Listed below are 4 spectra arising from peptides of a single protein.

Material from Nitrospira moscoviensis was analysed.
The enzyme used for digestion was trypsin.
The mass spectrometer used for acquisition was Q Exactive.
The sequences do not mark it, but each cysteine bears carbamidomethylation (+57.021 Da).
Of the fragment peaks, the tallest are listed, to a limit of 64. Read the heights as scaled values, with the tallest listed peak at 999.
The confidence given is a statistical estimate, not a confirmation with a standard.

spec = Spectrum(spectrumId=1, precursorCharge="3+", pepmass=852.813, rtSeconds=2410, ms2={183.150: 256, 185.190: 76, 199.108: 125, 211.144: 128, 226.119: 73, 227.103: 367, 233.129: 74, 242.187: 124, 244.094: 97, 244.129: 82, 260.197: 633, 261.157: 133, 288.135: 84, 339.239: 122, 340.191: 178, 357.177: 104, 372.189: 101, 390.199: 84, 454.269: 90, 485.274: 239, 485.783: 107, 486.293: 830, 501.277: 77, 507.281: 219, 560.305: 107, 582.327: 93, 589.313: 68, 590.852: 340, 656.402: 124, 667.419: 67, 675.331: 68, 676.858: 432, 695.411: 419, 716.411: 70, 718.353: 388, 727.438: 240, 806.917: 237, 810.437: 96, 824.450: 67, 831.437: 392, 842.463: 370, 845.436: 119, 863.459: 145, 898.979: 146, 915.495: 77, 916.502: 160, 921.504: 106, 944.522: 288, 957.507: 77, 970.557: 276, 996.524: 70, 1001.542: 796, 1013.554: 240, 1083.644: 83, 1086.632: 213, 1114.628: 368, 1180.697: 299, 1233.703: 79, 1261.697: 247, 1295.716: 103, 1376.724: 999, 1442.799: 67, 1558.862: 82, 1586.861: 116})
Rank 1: DGRFLEILGIFDPLKDAGLPELK (0.99)
Fragment ions: 183.150 = internal PL-CO; 199.108 = internal PE-CO; 211.144 = internal PL; 227.103 = internal PE; 242.187 = y2-H2O; 244.094 = internal DAG; 244.129 = internal KD; 260.197 = y2; 339.239 = internal PLK; 357.177 = internal DAGL; 372.189 = internal KDAG; 454.269 = internal DPLK; 485.783 = y9²⁺; 486.293 = y4; 501.277 = b9²⁺; 582.327 = internal PLKDAG; 589.313 = b5; 590.852 = y11²⁺; 656.402 = y6; 718.353 = b6; 727.438 = y7; 824.450 = y8-H2O; 831.437 = b7; 842.463 = y8; 915.495 = b16²⁺; 944.522 = b8; 970.557 = y9; 1001.542 = b9; 1083.644 = y10; 1086.632 = a10; 1114.628 = b10; 1180.697 = y11; 1233.703 = a11; 1261.697 = b11; 1295.716 = y12; 1376.724 = b12; 1442.799 = y13; 1558.862 = a14; 1586.861 = b14
Probably co-isolated: RIEVRFPDPGANPYLAFSAMLM[Oxidation]AGLDGIENK [z=4] - 261.157 = y2; 390.199 = y3; 560.305 = y5; 675.331 = y6; 845.436 = y8; 1013.554 = b8

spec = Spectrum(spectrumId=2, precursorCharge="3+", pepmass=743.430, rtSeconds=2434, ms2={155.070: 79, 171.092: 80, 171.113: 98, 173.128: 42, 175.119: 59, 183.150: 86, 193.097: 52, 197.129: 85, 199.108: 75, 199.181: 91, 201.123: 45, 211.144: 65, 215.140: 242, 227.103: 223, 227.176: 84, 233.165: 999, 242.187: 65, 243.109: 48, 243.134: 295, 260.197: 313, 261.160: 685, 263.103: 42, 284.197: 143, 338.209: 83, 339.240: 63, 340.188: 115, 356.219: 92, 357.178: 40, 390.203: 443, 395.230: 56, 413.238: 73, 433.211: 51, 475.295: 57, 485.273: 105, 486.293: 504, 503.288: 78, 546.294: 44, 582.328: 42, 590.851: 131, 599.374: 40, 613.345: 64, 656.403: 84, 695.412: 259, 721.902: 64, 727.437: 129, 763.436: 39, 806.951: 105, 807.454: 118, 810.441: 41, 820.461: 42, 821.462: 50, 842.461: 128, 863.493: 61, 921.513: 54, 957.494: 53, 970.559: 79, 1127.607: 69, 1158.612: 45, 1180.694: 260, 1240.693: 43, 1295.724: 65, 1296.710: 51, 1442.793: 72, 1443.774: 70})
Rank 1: FLEILGIFDPLKDAGLPELK (0.90)
Fragment ions: 171.113 = internal LG; 183.150 = internal PL-CO; 199.108 = internal PE-CO; 199.181 = internal IL-CO; 211.144 = internal PL; 215.140 = internal LE-CO; 227.103 = internal PE; 227.176 = internal IL; 233.165 = a2; 242.187 = y2-H2O; 243.134 = internal LE; 260.197 = y2; 261.160 = b2; 263.103 = internal FD; 284.197 = internal ILG; 338.209 = internal LEI-H2O; 339.240 = internal PLK; 340.188 = internal LPE; 356.219 = internal LEI; 357.178 = internal DAGL; 390.203 = b3; 413.238 = internal EILG; 433.211 = internal GIFD; 475.295 = a4; 485.273 = b4-H2O; 486.293 = y4; 503.288 = b4; 582.328 = internal PLKDAG; 590.851 = y11²⁺; 599.374 = y5; 656.403 = y6; 721.902 = y13²⁺; 727.437 = y7; 806.951 = y15²⁺; 807.454 = y15²⁺ iso1; 842.461 = y8; 863.493 = y16²⁺; 970.559 = y9; 1127.607 = b10-H2O; 1180.694 = y11; 1240.693 = b11-H2O; 1295.724 = y12; 1442.793 = y13

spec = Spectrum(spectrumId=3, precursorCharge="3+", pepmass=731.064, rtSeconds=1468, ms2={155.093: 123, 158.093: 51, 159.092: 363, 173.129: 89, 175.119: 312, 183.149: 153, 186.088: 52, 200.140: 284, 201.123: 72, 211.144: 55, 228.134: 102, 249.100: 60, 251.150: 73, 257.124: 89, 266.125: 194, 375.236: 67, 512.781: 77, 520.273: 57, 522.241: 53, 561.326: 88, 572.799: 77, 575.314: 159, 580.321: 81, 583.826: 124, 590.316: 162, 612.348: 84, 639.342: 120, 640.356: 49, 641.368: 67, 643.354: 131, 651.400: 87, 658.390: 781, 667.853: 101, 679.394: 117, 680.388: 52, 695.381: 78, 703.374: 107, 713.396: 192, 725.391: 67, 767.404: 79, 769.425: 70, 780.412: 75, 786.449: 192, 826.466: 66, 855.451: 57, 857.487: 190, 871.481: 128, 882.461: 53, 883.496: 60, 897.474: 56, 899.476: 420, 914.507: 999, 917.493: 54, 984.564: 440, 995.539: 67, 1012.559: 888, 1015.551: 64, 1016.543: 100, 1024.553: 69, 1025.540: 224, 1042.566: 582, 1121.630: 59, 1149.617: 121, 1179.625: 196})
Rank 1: QDRVLTWLHQGAQPSVTVR (0.99)
Fragment ions: 158.093 = y1-NH3; 159.092 = immonium W; 173.129 = internal VT-CO; 175.119 = y1; 186.088 = internal QG; 201.123 = internal VT; 251.150 = internal LH; 257.124 = internal QGA; 266.125 = internal HQ; 375.236 = y3; 512.781 = y10-H2O²⁺; 575.314 = b9²⁺; 590.316 = y11²⁺; 612.348 = b5; 639.342 = b10²⁺; 641.368 = y6-NH3; 658.390 = y6; 667.853 = b11²⁺; 695.381 = b6-H2O; 703.374 = b12²⁺; 713.396 = b6; 725.391 = precursor-NH3³⁺; 767.404 = b13²⁺; 769.425 = y7-NH3; 786.449 = y7; 857.487 = y8; 871.481 = a7; 897.474 = y9-NH3; 899.476 = b7; 914.507 = y9; 984.564 = a8; 995.539 = b8-NH3; 1012.559 = b8; 1024.553 = y10-H2O; 1025.540 = y10-NH3; 1042.566 = y10; 1121.630 = a9; 1149.617 = b9; 1179.625 = y11

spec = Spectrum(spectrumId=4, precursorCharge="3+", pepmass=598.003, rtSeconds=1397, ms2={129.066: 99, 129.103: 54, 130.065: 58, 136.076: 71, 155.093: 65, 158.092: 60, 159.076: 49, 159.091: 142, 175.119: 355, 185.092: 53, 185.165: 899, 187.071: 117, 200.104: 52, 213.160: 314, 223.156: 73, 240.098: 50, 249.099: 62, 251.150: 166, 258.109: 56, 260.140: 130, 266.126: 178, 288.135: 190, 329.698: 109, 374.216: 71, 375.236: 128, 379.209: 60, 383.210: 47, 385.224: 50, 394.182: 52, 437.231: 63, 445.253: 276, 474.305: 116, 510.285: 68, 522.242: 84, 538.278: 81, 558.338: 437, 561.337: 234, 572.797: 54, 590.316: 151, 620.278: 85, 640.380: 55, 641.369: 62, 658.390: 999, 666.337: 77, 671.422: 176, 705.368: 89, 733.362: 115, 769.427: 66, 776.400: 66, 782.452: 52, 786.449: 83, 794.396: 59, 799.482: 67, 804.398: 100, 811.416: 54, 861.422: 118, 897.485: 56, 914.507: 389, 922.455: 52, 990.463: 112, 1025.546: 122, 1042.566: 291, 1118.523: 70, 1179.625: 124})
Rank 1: VLTWLHQGAQPSVTVR (0.99)
Fragment ions: 129.066 = internal GA; 158.092 = y1-NH3; 159.091 = immonium W; 175.119 = y1; 185.092 = internal PS; 185.165 = a2; 200.104 = internal AQ; 213.160 = b2; 223.156 = internal LH-CO; 251.150 = internal LH; 260.140 = internal TW-CO; 266.126 = internal HQ; 288.135 = internal TW; 329.698 = y6²⁺; 375.236 = y3; 379.209 = internal LHQ; 394.182 = internal HQGA; 437.231 = internal WLH; 474.305 = y4; 538.278 = internal TWLH; 561.337 = y5; 590.316 = y11²⁺; 640.380 = y6-H2O; 641.369 = y6-NH3; 658.390 = y6; 769.427 = y7-NH3; 786.449 = y7; 897.485 = y9-NH3; 914.507 = y9; 1025.546 = y10-NH3; 1042.566 = y10; 1179.625 = y11

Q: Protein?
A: Small ribosomal subunit protein bS16 (rpsP, A0A0K2GGK0).

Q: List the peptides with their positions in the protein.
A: DGRFLEILGIFDPLKDAGLPELK (30-52), FLEILGIFDPLKDAGLPELK (33-52), QDRVLTWLHQGAQPSVTVR (53-71), VLTWLHQGAQPSVTVR (56-71).

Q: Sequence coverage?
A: Of the 96 residues in the protein, the peptides cover 42, or 44%.